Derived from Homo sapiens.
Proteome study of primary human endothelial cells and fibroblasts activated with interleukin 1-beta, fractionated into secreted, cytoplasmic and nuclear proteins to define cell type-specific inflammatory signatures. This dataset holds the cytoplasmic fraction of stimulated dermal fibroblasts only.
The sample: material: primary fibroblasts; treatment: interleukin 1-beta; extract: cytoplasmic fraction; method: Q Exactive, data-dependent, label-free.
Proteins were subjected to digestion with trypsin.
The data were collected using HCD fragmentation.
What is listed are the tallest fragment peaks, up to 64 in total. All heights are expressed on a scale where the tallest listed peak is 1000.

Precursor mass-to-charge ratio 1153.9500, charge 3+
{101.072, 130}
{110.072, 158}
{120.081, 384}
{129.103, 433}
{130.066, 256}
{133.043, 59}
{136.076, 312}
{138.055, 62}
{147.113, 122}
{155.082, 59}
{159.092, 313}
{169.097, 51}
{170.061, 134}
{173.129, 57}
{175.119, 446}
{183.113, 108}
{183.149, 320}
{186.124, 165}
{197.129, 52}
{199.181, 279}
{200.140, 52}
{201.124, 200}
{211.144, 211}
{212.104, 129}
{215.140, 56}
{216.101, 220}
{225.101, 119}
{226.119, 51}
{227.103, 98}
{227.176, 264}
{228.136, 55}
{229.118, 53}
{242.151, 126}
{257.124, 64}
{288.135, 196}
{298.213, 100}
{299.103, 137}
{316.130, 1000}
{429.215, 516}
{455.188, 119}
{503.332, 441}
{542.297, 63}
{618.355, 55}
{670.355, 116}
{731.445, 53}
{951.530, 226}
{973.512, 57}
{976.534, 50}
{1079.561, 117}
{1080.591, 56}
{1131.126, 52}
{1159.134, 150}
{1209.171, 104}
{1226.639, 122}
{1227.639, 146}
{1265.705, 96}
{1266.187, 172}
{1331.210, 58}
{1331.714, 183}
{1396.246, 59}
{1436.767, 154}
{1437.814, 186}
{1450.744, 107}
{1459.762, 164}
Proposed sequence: WELLQQMNVGTRPINLEPIFQGYIDSLKR selected as M+1, probability 60%; alternatively WELLQQMNVGTRPIN(+0.98)LEPIFQGYIDSLKR, probability 20%
Peak labels, taking the likeliest candidate: 101.072 immonium Q, 120.081 immonium F, 136.076 immonium Y, 159.092 immonium W, 173.129 int SL-CO, 175.119 y1, 183.113 int SL-H2O, 183.149 int PI-CO, 199.181 int LL-CO, 200.140 y3-NH3²⁺, 201.124 int SL, 211.144 int PI, 227.103 int EP, 227.176 int LL, 228.136 int IN, 229.118 int ID, 242.151 int LQ, 257.124 int QQ, 288.135 a2, 316.130 b2, 429.215 b3, 503.332 y4, 542.297 b4, 618.355 y5, 670.355 b5, 731.445 y6, 951.530 y8, 1159.134 y20²⁺, 1226.639 y10, 1227.639 y10 13C, 1265.705 y22²⁺, 1331.210 y23²⁺, 1331.714 y23²⁺ 13C, 1436.767 y12, 1450.744 y25-NH3²⁺